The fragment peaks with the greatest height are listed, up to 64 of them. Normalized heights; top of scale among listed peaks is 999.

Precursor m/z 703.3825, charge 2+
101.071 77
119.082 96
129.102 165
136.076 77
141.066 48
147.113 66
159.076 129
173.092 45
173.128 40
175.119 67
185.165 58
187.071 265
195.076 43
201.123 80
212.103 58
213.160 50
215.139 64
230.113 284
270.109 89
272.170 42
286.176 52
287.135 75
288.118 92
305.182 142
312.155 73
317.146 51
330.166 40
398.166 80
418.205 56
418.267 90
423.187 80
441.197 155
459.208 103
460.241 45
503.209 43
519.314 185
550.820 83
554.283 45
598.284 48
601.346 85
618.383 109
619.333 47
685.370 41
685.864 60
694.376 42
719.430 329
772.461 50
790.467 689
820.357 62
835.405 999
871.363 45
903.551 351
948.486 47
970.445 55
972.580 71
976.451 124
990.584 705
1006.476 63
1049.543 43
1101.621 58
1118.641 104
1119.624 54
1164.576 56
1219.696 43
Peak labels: 101.071 immonium Q, 129.102 y1-H2O, 147.113 y1, 159.076 a2, 173.092 int AT, 173.128 int SL-CO, 187.071 b2, 201.123 int SL, 212.103 int TQ-H2O, 215.139 int TL, 230.113 int TQ, 270.109 b3-H2O, 286.176 int LAT, 288.118 b3, 305.182 y3, 317.146 int TQS, 398.166 b4-H2O, 418.267 y4, 503.209 b5, 519.314 y5, 550.820 y11-H2O^2+, 598.284 b6-H2O, 618.383 y6, 694.376 precursor-H2O^2+, 719.430 y7, 772.461 y8-H2O, 790.467 y8, 903.551 y9, 972.580 y10-H2O, 990.584 y10, 1101.621 y11-NH3, 1118.641 y11, 1219.696 y12
Candidate: GETQSLATVTLGTK
Confidence: secure
PTMs: none; Elemental formula: C59H104N16O23; Calculated mass: 1404.7460 Da; Explained intensity: 62%; Bond coverage: 11 of 13; Organism: Bacteroides intestinalis; Precursor neutral mass: 1404.750 Da; Stretches of unproven order: G1-E2, G12-T13
Probable second peptide in the scan: ELDTIPGTGYQGR, 2+, precursor 703.85. Ions: 175.119 y1, 459.208 b4, 835.405 y8, 948.486 y9, 1049.543 y10

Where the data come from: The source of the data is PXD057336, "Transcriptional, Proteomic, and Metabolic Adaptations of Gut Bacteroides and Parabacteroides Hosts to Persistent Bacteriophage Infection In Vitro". Cleaved with trypsin. Instrument: Orbitrap Exploris 480, HCD.